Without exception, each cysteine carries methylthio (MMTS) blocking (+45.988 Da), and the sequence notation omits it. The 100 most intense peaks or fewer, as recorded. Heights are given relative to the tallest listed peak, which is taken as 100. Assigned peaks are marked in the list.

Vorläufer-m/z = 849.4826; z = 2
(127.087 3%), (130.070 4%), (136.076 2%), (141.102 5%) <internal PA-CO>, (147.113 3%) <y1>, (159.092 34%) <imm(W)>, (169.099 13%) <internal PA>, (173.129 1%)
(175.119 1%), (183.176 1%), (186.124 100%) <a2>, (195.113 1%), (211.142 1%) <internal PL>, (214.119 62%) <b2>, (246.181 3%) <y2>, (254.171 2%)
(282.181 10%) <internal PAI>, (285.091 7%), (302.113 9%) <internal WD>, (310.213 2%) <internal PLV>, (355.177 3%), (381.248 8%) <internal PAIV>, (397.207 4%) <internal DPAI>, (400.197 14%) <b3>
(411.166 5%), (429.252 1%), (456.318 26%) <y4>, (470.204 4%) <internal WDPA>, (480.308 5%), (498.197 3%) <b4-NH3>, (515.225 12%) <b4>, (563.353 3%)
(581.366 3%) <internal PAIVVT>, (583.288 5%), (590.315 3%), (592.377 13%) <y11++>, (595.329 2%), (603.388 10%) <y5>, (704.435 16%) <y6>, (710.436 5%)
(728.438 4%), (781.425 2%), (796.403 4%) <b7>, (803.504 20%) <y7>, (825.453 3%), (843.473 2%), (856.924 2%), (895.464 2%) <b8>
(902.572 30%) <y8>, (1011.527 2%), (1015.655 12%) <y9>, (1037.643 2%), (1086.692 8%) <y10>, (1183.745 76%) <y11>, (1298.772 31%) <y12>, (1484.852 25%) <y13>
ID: NVWDPAIVVTFPLVK
Match probability: 99%
Modifications: none
Formula: C83H128N18O20
Precursor error: -2.7 ppm
Explained intensity: 89%
Precursor neutral mass: 1696.951 Da
Residues whose order the peaks leave open: N1-V2, P12-L13

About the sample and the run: organism=Paramecium triaurelia. Conditions of this sample: strain: 51; material: whole cells; time: about 1.5 h before onset of autogamy; extract: anti-FLAG immunoprecipitation. The peptides result from digestion with trypsin. For these measurements the instrument was LTQ Orbitrap Elite.